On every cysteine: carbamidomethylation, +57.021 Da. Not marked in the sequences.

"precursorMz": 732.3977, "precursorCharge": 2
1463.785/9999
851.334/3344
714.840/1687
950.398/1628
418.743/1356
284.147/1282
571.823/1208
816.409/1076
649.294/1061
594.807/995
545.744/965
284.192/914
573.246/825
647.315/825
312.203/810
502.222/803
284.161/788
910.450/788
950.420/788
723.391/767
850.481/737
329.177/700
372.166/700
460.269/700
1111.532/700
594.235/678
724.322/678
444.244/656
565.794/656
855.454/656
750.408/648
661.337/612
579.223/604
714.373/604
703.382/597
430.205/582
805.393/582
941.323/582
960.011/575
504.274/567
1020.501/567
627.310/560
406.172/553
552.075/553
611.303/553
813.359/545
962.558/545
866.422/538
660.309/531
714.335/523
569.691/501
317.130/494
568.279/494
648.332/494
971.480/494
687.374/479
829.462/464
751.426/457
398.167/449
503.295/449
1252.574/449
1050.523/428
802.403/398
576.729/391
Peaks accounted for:
- y6+, 504.274
- y8+, 750.408
- y10+, 962.558
- b5+, 502.222
- b7+, 714.373
- precursor-H2O++, 723.391
Putative IDs: {"SKDGNLVFVAGATGK": "60%"}

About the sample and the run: Sample origin: Nicotiana benthamiana. Experimental condition: material: leaf; treatment: TurboID-EYFP-p14 (bait); extract: streptavidin enrichment of biotinylated proteins; dose: 200 µM biotin; time: 40 h post-infiltration plus 6 h biotin; method: timsTOF Pro 2, DDA. Proteolysis: trypsin.